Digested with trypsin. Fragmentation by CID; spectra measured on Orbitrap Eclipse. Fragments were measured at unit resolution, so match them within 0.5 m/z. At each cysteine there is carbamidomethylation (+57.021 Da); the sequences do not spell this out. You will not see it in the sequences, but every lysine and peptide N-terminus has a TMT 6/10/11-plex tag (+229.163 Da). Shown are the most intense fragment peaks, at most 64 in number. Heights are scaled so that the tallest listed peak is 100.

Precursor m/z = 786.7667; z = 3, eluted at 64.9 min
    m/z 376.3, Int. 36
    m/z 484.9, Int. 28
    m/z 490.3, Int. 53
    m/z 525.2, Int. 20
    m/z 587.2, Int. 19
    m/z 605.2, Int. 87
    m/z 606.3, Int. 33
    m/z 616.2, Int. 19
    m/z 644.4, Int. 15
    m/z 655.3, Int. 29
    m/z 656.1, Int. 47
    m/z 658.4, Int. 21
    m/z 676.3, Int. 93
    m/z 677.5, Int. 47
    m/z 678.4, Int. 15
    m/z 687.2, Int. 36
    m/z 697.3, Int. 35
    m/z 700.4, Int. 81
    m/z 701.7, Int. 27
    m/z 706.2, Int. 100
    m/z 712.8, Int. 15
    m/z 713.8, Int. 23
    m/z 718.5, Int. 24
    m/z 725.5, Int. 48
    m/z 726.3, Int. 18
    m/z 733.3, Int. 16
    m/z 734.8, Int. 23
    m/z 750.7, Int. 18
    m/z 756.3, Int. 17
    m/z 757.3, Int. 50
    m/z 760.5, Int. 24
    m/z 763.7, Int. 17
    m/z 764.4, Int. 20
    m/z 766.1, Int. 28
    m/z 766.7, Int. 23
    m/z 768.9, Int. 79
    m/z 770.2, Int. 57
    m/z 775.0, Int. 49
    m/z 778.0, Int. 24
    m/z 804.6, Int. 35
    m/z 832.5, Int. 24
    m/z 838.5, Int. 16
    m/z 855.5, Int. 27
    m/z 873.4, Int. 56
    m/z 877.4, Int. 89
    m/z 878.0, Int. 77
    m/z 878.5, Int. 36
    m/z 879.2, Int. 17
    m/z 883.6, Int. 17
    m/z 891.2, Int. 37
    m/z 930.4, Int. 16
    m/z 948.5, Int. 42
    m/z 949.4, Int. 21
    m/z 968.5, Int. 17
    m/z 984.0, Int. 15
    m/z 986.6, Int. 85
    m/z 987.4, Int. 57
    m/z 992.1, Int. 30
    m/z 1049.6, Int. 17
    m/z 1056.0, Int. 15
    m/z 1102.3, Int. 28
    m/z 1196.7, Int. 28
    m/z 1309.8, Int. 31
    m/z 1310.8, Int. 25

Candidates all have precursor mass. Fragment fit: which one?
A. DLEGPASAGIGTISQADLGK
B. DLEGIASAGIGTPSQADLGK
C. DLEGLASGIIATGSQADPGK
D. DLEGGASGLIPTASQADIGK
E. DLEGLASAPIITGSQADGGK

It's E: DLEGLASAPIITGSQADGGK.

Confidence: high
Fragment ions: b12^2+ 706.2, y5 676.3, b16^2+ 877.4, y4 605.2, b8 986.6, b14-H2O^2+ 768.9, b8 isotope 987.4, y3 490.3, b5 757.3, b13-H2O^2+ 725.5, y8 948.5, y7 891.2, y12^2+ 687.2, y1 376.3, y6 804.6, y4 isotope 606.3, b11 1309.8, b19^2+ 992.1, b11^2+ 655.3, b10 1196.7, y14^2+ 766.1, b11 isotope 1310.8, b14^2+ 778.0, b13^2+ 734.8, y5-H2O 658.4, y8 isotope 949.4, b3 587.2, b8-H2O 968.5, y9 1049.6, y8-H2O 930.4, b4 644.4